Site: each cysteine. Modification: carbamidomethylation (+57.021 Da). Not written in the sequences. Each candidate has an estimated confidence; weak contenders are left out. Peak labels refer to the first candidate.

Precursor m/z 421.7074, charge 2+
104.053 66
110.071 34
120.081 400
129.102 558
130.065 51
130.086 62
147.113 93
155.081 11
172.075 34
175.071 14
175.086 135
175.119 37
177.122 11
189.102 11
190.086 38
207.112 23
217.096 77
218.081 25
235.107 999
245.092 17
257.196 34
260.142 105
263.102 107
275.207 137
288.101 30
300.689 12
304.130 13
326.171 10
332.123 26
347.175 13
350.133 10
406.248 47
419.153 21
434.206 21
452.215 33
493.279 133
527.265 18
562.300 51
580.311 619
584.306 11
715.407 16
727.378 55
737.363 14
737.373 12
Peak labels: 235.107: a2; 580.311: y5; 129.102: y1-H2O; 120.081: immonium F; 275.207: y2; 493.279: y4; 263.102: b2; 260.142: internal MK; 147.113: y1; 104.053: immonium M; 130.086: y1-NH3; 727.378: y6; 562.300: y5-H2O; 406.248: y3; 257.196: y2-H2O; 332.123: b3-H2O; 419.153: b4-H2O; 434.206: internal SSMK; 245.092: b2-H2O; 175.071: internal SS; 347.175: internal SMK; 350.133: b3
Leading candidate: DFSSMKK [high]
Molecular formula: C36H59N9O12S; Mass error: -0.2 ppm; Explained intensity: 85%; Bond coverage: 6 of 6; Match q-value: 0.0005; Source protein: Large ribosomal subunit protein uL3 (RPL3, P39023); Observed mass: 841.400 Da; Stretches of unproven order: none

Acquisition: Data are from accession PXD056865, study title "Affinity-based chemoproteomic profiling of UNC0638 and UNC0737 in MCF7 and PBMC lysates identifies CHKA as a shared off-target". Organism(s): Homo sapiens. Experimental condition: strain: peripheral blood mononuclear cells; material: whole cell lysate; extract: affinity pull-down on immobilised UNC0965 (biotinylated UNC0638). The digestion used trypsin. Instrument for these spectra: Q Exactive. The software merged each recognised isotope cluster into one peak at charge 1.